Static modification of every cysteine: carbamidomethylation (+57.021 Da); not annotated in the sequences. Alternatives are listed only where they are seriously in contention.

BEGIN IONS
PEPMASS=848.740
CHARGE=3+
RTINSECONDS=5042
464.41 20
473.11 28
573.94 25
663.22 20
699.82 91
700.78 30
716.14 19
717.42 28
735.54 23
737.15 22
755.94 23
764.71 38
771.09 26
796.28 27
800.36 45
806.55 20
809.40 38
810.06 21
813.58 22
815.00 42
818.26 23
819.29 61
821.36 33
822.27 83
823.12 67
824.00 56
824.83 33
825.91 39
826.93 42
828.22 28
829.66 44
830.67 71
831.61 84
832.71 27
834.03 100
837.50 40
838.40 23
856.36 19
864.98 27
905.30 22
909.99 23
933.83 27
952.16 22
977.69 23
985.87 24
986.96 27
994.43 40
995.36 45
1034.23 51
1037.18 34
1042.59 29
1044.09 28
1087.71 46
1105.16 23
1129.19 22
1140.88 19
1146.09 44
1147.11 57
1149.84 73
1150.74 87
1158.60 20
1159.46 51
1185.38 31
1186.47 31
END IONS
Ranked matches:
1. NLTEEEVAFISQCATNYTNLAR [0.99]
Mods: only the fixed ones
Elemental formula: C108H170N30O39S
Observed mass: 2543.198 Da
Residues the ladder does not order: N1-L2, T3-E4, V7-I10, S11-N16, N19-A21
Peak labels: 473.11 y4 | 699.82 y12++ | 716.14 b6 | 737.15 y6 | 985.87 b17++ | 1044.09 y18++ | 1159.46 y20++ | 1185.38 b21++

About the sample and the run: The protease used was trypsin. Fragmented by CID. Expect fragment mass errors of up to 0.5 m/z.